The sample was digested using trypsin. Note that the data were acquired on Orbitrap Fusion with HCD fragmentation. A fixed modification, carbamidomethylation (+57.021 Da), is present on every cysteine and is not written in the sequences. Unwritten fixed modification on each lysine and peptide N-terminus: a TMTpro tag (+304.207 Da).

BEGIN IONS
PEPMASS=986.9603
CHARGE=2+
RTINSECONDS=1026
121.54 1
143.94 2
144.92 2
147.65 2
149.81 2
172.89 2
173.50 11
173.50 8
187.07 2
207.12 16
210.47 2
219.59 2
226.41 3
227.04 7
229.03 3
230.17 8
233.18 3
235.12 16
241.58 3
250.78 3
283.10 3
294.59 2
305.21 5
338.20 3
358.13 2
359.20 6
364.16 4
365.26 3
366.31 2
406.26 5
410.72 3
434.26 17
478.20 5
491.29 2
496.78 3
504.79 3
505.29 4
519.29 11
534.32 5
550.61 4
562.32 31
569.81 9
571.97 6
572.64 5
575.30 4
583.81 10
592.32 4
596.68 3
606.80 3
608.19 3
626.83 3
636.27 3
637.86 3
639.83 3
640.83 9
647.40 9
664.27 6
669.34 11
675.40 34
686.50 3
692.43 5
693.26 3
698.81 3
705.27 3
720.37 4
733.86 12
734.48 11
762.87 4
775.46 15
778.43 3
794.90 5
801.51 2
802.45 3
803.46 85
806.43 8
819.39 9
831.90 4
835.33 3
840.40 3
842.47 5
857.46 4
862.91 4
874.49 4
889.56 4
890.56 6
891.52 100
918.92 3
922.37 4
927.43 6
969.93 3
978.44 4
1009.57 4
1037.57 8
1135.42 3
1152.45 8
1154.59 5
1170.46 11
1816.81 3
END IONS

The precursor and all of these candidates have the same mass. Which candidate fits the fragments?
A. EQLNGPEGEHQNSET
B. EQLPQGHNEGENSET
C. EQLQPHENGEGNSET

Chosen: C (EQLQPHENGEGNSET).

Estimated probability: 0.99
Assigned peaks: 693.26 -> y7, 1170.46 -> y11, 434.26 -> b1, 562.32 -> b2, 675.40 -> b3, 803.46 -> b4, 1037.57 -> b6, 583.81 -> b7++, 640.83 -> b8++, 669.34 -> b9++, 733.86 -> b10++, 819.39 -> b12++, 862.91 -> b13++, 927.43 -> b14++, 1152.45 -> y11-H2O, 575.30 -> b7-NH3++, 918.92 -> b14-NH3++, 406.26 -> a1, 534.32 -> a2, 647.40 -> a3, 775.46 -> a4, 1009.57 -> a6, 978.44 -> precursor-NH3++, 358.13 -> internal-NGEG, 364.16 -> internal-PHE, 478.20 -> internal-PHEN, 664.27 -> internal-PHENGE, 305.21 -> whole tag